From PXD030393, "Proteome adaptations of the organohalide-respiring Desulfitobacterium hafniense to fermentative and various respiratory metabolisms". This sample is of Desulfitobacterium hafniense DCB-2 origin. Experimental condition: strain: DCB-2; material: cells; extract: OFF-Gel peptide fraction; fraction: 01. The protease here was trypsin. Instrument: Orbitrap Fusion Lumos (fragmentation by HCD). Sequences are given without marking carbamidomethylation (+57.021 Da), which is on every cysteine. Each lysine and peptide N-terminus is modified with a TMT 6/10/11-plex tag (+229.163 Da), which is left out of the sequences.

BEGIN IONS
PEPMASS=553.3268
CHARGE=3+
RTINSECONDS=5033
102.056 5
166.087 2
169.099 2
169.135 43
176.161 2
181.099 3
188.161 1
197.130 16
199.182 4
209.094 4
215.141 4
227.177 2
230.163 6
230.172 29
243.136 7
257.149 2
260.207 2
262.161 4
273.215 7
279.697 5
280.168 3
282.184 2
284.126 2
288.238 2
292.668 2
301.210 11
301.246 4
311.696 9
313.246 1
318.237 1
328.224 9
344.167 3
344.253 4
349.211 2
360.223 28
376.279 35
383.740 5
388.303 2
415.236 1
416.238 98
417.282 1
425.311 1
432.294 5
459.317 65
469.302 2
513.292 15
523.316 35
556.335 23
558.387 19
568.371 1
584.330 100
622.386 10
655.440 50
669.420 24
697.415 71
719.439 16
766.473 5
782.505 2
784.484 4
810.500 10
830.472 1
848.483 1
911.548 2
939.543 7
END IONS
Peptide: ADPAIIEPVM[+15.9949]K [confident, 99%]
Elemental formula: C69[13C]8H130N14[15N]2O21S; Theoretical neutral mass: 1656.9526 Da; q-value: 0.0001; Organism: Desulfitobacterium hafniense
Assignments: 102.056 immonium E; 169.099 internal PA; 169.135 internal PV-CO; 197.130 internal PV; 199.182 internal II-CO; 215.141 internal IE-CO; 227.177 internal II; 230.163 y2-CH4SO++; 230.172 whole tag; 243.136 internal IE; 262.161 y2++; 273.215 a1; 279.697 y3-CH4SO++; 282.184 internal PAI; 284.126 internal DPA; 301.210 b1; 311.696 y3++; 328.224 y4-CH4SO++; 344.167 internal PVM[+15.9949]; 360.223 y4++; 376.279 y1; 416.238 b2; 459.317 y2-CH4SO; 513.292 b3; 523.316 y2; 556.335 a4; 558.387 y3-CH4SO; 584.330 b4; 622.386 y3; 655.440 y4-CH4SO; 669.420 a5; 697.415 b5; 719.439 y4; 782.505 a6; 784.484 y5-CH4SO; 810.500 b6; 830.472 y5-H2O; 848.483 y5; 911.548 a7; 939.543 b7